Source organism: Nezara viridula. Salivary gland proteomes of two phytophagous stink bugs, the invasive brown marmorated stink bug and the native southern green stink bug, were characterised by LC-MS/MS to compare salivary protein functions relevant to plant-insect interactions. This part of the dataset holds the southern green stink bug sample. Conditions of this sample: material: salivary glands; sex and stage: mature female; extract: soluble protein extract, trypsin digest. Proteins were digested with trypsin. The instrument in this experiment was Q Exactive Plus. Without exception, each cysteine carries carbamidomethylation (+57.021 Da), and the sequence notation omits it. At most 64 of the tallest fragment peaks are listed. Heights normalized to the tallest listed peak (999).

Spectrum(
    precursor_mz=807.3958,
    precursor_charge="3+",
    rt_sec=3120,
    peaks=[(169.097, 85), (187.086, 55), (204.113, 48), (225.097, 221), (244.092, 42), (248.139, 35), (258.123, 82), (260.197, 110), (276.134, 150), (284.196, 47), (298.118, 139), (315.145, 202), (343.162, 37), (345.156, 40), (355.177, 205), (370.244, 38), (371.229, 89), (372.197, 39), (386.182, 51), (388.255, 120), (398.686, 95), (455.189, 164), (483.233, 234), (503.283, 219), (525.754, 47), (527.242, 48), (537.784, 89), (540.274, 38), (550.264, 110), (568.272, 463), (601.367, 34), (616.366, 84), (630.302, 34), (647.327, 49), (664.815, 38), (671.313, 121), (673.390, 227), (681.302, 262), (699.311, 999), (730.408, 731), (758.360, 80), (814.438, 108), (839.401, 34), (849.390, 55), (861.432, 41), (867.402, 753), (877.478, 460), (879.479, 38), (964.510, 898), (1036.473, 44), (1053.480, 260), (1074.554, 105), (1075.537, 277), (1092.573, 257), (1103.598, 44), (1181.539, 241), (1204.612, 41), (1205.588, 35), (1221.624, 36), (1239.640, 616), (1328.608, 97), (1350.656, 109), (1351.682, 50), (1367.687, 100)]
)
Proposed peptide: SHTELMPAWQFQSFGGLDQLK
Match probability: 99%
PTMs: none | Chemical formula: C110H162N28O32S | Calculated mass: 2419.1631 Da | Mass error: +1.0 ppm | Cleavages seen: 17 of 20 | Protein match: Enoyl reductase (ER) domain-containing protein (NEZAVI_LOCUS2658, A0A9P0GXR1) | Protein's organism: Nezara viridula | Residues the ladder does not order: S1-H2, T3-E4, L20-K21
Assignments: 169.097 int PA, 225.097 b2, 244.092 int DQ, 248.139 int QF-CO, 258.123 int AW, 260.197 y2, 276.134 int QF, 315.145 int WQ, 343.162 int GGLD, 355.177 int PAW, 370.244 y3-H2O, 371.229 y3-NH3, 386.182 int AWQ, 388.255 y3, 398.686 b7^2, 455.189 b4, 483.233 int PAWQ, 503.283 y4, 527.242 b9^2, 537.784 y10-H2O^2, 540.274 a5, 550.264 b5-H2O, 568.272 b5, 616.366 y5, 630.302 int PAWQF, 664.815 b11^2, 671.313 a6, 673.390 y6, 681.302 b6-H2O, 699.311 b6, 730.408 y7, 758.360 int PAWQFQ, 839.401 a8, 849.390 b8-H2O, 861.432 y15^2, 867.402 b8, 877.478 y8, 964.510 y9, 1053.480 b9, 1074.554 y10-H2O, 1075.537 y10-NH3, 1092.573 y10, 1181.539 b10, 1221.624 y11-H2O, 1239.640 y11, 1328.608 b11, 1350.656 y12-NH3, 1367.687 y12